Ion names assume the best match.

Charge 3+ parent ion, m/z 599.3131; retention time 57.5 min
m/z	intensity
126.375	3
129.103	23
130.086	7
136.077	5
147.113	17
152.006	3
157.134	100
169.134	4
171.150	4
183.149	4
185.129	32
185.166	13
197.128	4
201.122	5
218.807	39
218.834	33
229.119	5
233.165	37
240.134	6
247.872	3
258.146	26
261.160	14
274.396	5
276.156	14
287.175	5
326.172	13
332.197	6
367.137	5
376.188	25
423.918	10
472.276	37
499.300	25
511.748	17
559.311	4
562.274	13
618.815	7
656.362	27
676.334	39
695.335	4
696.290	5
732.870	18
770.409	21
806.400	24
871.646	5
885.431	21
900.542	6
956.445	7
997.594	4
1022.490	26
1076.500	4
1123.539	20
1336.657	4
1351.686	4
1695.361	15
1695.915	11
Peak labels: 147.113 (y1 +K), 276.156 (y2 +E), 472.276 (y4 +PV), 559.311 (y5 +S), 656.362 (y6 +P), 770.409 (y7 +N), 885.431 (y8 +D), 1022.490 (y9 +H), 511.748 (y9^2), 1123.539 (y10 +T), 562.274 (y10^2), 618.815 (y11^2 +L), 676.334 (y12^2 +D), 732.870 (y13^2 +L), 806.400 (y14^2 +F), 185.129 (b2 +AL), 332.197 (b3 +F), 129.103 (y1-18), 130.086 (y1-17), 258.146 (y2-18), 157.134 (a2), 169.134 (internal PV-28), 197.128 (internal PV), 201.122 (internal LD-28), 229.119 (internal LD), 233.165 (internal LF-28), 261.160 (internal LF), 326.172 (internal PVE), 367.137 (internal HDN), 376.188 (internal FLD)
Peptide matches:
1. ALFLDLTHDNPSPVEK, 0.99
Calculated mass: 1794.9152 Da
Precursor mass error: +1.3 ppm
Matched intensity: 73%
Backbone bonds with an ion: 13 of 15
Precursor neutral mass: 1794.917 Da
Specificity: one end was not made by the enzyme
Order taken from the database: A1-L2, P13-V14

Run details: Sample from Drosophila melanogaster. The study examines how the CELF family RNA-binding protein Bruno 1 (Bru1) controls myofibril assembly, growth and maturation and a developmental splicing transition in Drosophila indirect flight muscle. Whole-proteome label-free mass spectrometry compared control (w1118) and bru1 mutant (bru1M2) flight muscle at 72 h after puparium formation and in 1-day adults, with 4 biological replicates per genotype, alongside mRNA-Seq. Conditions of this sample: material: flight muscle. The enzyme used for digestion was trypsin. Setup: Q Exactive HF, HCD.